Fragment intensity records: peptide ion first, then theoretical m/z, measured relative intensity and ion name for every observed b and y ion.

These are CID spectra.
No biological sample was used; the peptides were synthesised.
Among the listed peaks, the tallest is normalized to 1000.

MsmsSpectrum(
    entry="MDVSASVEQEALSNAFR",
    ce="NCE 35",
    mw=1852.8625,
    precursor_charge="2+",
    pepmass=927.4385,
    mz=[322.187, 346.143, 393.224, 433.175, 454.235, 504.212, 507.267, 518.265, 591.244, 594.299, 632.320, 675.836, 690.313, 707.383, 711.355, 754.871, 778.421, 804.405, 819.355, 861.918, 907.463, 947.414, 1035.522, 1076.456, 1147.494, 1164.564, 1260.578, 1263.633, 1347.610, 1350.665, 1421.702, 1461.653, 1508.734, 1532.690, 1607.802, 1679.758],
    RelativeIntensity=[95, 20, 129, 26, 9, 67, 344, 17, 44, 625, 7, 12, 182, 385, 48, 141, 338, 162, 86, 44, 281, 44, 340, 156, 220, 1000, 276, 269, 244, 427, 188, 111, 72, 139, 9, 97],
    annotation=["y2", "b3", "y3", "b4", "y8++", "b5", "y4", "y9++", "b6", "y5", "y11++", "y12++", "b7", "y6", "y13++", "y14++", "y7", "y15++", "b8", "y16++", "y8", "b9", "y9", "b10", "b11", "y10", "b12", "y11", "b13", "y12", "y13", "b14", "y14", "b15", "y15", "b16"]
)

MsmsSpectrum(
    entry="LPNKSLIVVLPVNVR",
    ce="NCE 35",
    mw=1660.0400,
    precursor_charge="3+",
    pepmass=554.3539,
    mz=[175.119, 194.619, 211.144, 227.145, 244.153, 274.187, 292.679, 325.187, 327.203, 349.221, 383.745, 388.230, 398.756, 433.279, 448.290, 453.282, 482.813, 487.299, 504.832, 539.355, 540.314, 561.374, 584.352, 653.398, 694.437, 697.436, 725.959, 743.971, 766.482, 774.485, 796.504, 865.551, 895.572, 964.619, 1008.656, 1077.703],
    RelativeIntensity=[6, 1, 3, 4, 1, 5, 155, 3, 3, 84, 18, 31, 17, 84, 34, 32, 261, 30, 9, 272, 244, 4, 1000, 29, 16, 140, 10, 13, 54, 7, 64, 70, 12, 108, 1, 40],
    annotation=["y1", "y3++", "b2", "b4++", "y4++", "y2", "y5++", "b3", "b6++", "y6++", "b7++", "y3", "y7++", "b8++", "y8++", "b4", "b9++", "y4", "y9++", "b10++", "b5", "y10++", "y5", "b6", "b13++", "y6", "y13++", "b14++", "b7", "y14++", "y7", "b8", "y8", "b9", "y9", "b10"]
)

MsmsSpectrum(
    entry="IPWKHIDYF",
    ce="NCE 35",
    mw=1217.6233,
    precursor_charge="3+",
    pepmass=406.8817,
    mz=[166.086, 211.144, 263.163, 329.150, 331.692, 347.663, 388.234, 397.223, 411.711, 444.177, 445.748, 504.751, 527.279, 553.277, 557.261, 662.377, 694.320, 775.461, 822.414, 890.488, 1008.494],
    RelativeIntensity=[176, 47, 5, 56, 12, 1000, 65, 200, 1, 3, 46, 59, 331, 451, 4, 2, 6, 1, 2, 1, 1],
    annotation=["y1", "b2", "b4++", "y2", "b5++", "y5++", "b6++", "b3", "y6++", "y3", "b7++", "y7++", "b8++", "y8++", "y4", "b5", "y5", "b6", "y6", "b7", "y7"]
)

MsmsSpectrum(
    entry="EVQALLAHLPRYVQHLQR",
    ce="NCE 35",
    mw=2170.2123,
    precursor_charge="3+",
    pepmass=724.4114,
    mz=[229.118, 277.164, 303.178, 341.193, 357.177, 416.262, 428.214, 472.259, 488.285, 536.811, 541.298, 550.310, 553.320, 598.836, 614.862, 654.382, 655.378, 681.379, 696.393, 725.419, 745.928, 759.426, 780.448, 809.957, 815.968, 862.478, 872.510, 878.486, 908.029, 935.028, 943.511, 975.562, 999.058, 1021.592, 1072.615, 1099.612, 1228.716, 1391.779],
    RelativeIntensity=[10, 4, 2, 6, 40, 15, 66, 11, 11, 17, 62, 28, 26, 407, 11, 49, 281, 135, 165, 1, 31, 836, 21, 24, 1000, 41, 550, 24, 673, 34, 40, 73, 32, 13, 9, 1, 2, 1],
    annotation=["b2", "y4++", "y2", "y5++", "b3", "y3", "b4", "y7++", "b9++", "b10++", "b5", "y8++", "y4", "y9++", "b11++", "b6", "y10++", "y5", "b12++", "b7", "b13++", "y12++", "y6", "b14++", "y13++", "b8", "y14++", "b15++", "y15++", "b16++", "y7", "b9", "b17++", "y17++", "b10", "y8", "b11", "b12"]
)

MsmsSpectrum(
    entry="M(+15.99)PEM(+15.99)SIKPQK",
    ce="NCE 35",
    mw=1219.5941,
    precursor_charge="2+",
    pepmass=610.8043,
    mz=[245.095, 275.171, 372.224, 374.138, 424.239, 425.196, 488.760, 500.319, 537.287, 537.752, 700.435, 721.290, 847.471, 849.384, 946.437, 976.513, 1073.566, 1074.496],
    RelativeIntensity=[144, 91, 1000, 117, 67, 18, 323, 522, 446, 446, 324, 464, 313, 485, 22, 224, 60, 143],
    annotation=["b2", "y2", "y3", "b3", "y7++", "b7++", "y8++", "y4", "y9++", "b9++", "y6", "b6", "y7", "b7", "b8", "y8", "y9", "b9"]
)

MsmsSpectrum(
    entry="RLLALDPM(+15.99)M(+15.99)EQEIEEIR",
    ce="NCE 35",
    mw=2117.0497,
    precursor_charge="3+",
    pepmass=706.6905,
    mz=[209.126, 270.192, 284.202, 288.203, 330.190, 383.277, 390.242, 417.246, 454.314, 463.760, 523.262, 537.278, 546.288, 567.398, 596.779, 601.799, 659.372, 665.828, 670.297, 682.425, 718.823, 730.350, 776.337, 779.477, 786.892, 788.415, 832.879, 851.413, 868.398, 915.934, 916.473, 926.513, 972.476, 981.482, 1045.516, 1073.548, 1192.551, 1202.591, 1572.776],
    RelativeIntensity=[18, 42, 45, 154, 25, 109, 50, 185, 45, 54, 56, 147, 437, 366, 101, 261, 302, 433, 174, 1000, 970, 493, 353, 50, 493, 275, 83, 333, 95, 646, 646, 130, 523, 60, 85, 20, 59, 66, 5],
    annotation=["y3++", "b2", "b5++", "y2", "y5++", "b3", "b7++", "y3", "b4", "b8++", "y8++", "b9++", "y4", "b5", "y9++", "b10++", "y5", "b11++", "y10++", "b6", "y11++", "b12++", "y12++", "b7", "b13++", "y6", "y13++", "b14++", "y14++", "b15++", "y7", "b8", "b16++", "y16++", "y8", "b9", "y9", "b10", "b13"]
)

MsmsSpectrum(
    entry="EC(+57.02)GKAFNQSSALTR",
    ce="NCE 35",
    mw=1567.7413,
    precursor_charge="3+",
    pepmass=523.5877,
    mz=[175.119, 195.129, 230.648, 238.102, 274.164, 276.167, 290.081, 317.680, 347.102, 347.155, 381.709, 389.251, 404.176, 438.730, 460.288, 468.206, 475.197, 511.722, 512.265, 546.234, 547.320, 547.783, 555.238, 590.756, 611.831, 634.352, 640.341, 647.298, 693.302, 697.822, 720.357, 762.410, 807.345, 876.453, 1022.436, 1094.559],
    RelativeIntensity=[14, 2, 17, 5, 44, 81, 18, 35, 8, 8, 55, 216, 68, 120, 326, 23, 7, 1000, 298, 36, 507, 507, 10, 7, 27, 405, 235, 21, 8, 32, 13, 35, 14, 8, 1, 1],
    annotation=["y1", "y3++", "y4++", "b4++", "y5++", "y2", "b2", "y6++", "b3", "b6++", "y7++", "y3", "b7++", "y8++", "y4", "b8++", "b4", "b9++", "y9++", "b5", "y5", "y10++", "b10++", "b11++", "y11++", "y6", "y12++", "b12++", "b6", "b13++", "y13++", "y7", "b7", "y8", "b9", "y10"]
)

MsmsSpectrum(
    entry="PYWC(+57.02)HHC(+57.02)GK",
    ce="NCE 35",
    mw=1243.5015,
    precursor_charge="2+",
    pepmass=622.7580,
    mz=[204.134, 251.116, 261.123, 364.165, 441.179, 447.203, 492.700, 501.224, 521.195, 549.705, 574.232, 607.233, 638.283, 798.313, 881.351, 984.393, 1041.382, 1098.403, 1147.456],
    RelativeIntensity=[158, 63, 314, 383, 95, 155, 489, 372, 284, 187, 1000, 598, 269, 248, 260, 594, 62, 177, 60],
    annotation=["y2", "y4++", "b2", "y3", "b6++", "b3", "y7++", "y4", "b7++", "b8++", "y8++", "b4", "y5", "y6", "b6", "y7", "b7", "b8", "y8"]
)

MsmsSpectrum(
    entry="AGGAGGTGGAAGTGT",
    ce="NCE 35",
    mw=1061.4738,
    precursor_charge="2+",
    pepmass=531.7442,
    mz=[177.087, 186.087, 257.124, 278.135, 314.146, 335.156, 371.167, 406.193, 472.215, 477.230, 586.258, 591.273, 657.295, 692.321, 728.332, 749.342, 785.354, 806.364, 877.401, 886.401, 934.422, 943.423, 991.444],
    RelativeIntensity=[150, 66, 151, 50, 117, 502, 134, 441, 850, 128, 65, 288, 481, 121, 1000, 245, 188, 255, 170, 760, 5, 341, 1],
    annotation=["y2", "b3", "b4", "y3", "b5", "y4", "b6", "y5", "b7", "y6", "b9", "y8", "b10", "y9", "b11", "y10", "b12", "y11", "y12", "b13", "y13", "b14", "y14"]
)

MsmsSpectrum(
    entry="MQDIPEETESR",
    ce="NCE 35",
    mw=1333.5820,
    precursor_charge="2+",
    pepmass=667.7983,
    mz=[260.106, 262.151, 311.146, 375.133, 391.194, 424.193, 488.217, 492.241, 538.249, 585.270, 602.278, 621.284, 714.313, 750.326, 843.355, 847.379, 944.403, 960.463, 1073.446, 1075.490, 1160.478, 1203.549],
    RelativeIntensity=[64, 9, 1, 194, 10, 6, 295, 21, 4, 4, 20, 10, 6, 8, 9, 1000, 8, 44, 8, 163, 2, 5],
    annotation=["b2", "y2", "y5++", "b3", "y3", "y7++", "b4", "y4", "y9++", "b5", "y10++", "y5", "b6", "y6", "b7", "y7", "b8", "y8", "b9", "y9", "b10", "y10"]
)

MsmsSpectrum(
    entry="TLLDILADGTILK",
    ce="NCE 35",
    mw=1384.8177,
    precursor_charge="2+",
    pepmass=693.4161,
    mz=[215.139, 260.197, 328.223, 359.211, 373.281, 443.250, 472.295, 474.329, 531.350, 556.334, 586.350, 642.892, 646.377, 669.418, 717.414, 740.455, 830.498, 855.482, 912.504, 943.582, 1013.551, 1058.609, 1126.635, 1171.693, 1239.719, 1284.777],
    RelativeIntensity=[90, 155, 51, 13, 42, 191, 44, 164, 100, 470, 295, 39, 857, 660, 1000, 402, 856, 49, 104, 176, 47, 287, 104, 206, 230, 3],
    annotation=["b2", "y2", "b3", "y7++", "y3", "b4", "y9++", "y4", "y5", "b5", "y11++", "y12++", "y6", "b6", "y7", "b7", "y8", "b8", "b9", "y9", "b10", "y10", "b11", "y11", "b12", "y12"]
)

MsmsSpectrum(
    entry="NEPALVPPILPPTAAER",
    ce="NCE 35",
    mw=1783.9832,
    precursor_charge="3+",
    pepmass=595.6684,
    mz=[175.119, 188.103, 244.093, 274.145, 304.162, 322.672, 341.146, 371.198, 375.199, 412.183, 446.236, 484.282, 525.267, 547.283, 581.335, 624.335, 630.869, 644.336, 687.411, 721.388, 741.389, 771.456, 818.441, 854.473, 931.525, 967.557, 1044.609, 1064.610, 1161.663, 1373.815],
    RelativeIntensity=[61, 16, 146, 28, 25, 47, 53, 534, 41, 46, 72, 219, 189, 258, 1000, 457, 98, 96, 246, 43, 415, 850, 69, 75, 236, 13, 268, 17, 29, 11],
    annotation=["y1", "y3++", "b2", "y5++", "y2", "y6++", "b3", "y7++", "y3", "b4", "y4", "y9++", "b5", "y5", "y11++", "b6", "y12++", "y6", "y13++", "b7", "y7", "y15++", "b8", "y8", "b9", "y9", "b10", "y10", "y11", "y13"]
)

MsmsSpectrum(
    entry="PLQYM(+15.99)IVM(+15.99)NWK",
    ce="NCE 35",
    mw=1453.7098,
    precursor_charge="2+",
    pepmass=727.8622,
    mz=[211.144, 333.192, 339.203, 447.235, 477.233, 502.266, 558.764, 594.270, 622.794, 649.301, 679.336, 693.339, 762.385, 806.423, 861.454, 953.458, 1008.489, 1116.522, 1122.532, 1244.580, 1308.612, 1357.664],
    RelativeIntensity=[53, 113, 482, 370, 12, 207, 21, 850, 283, 239, 154, 616, 391, 497, 484, 515, 311, 1000, 201, 496, 215, 35],
    annotation=["b2", "y2", "b3", "y3", "y7++", "b4", "y8++", "y4", "y9++", "b5", "y10++", "y5", "b6", "y6", "b7", "y7", "b8", "y8", "b9", "y9", "b10", "y10"]
)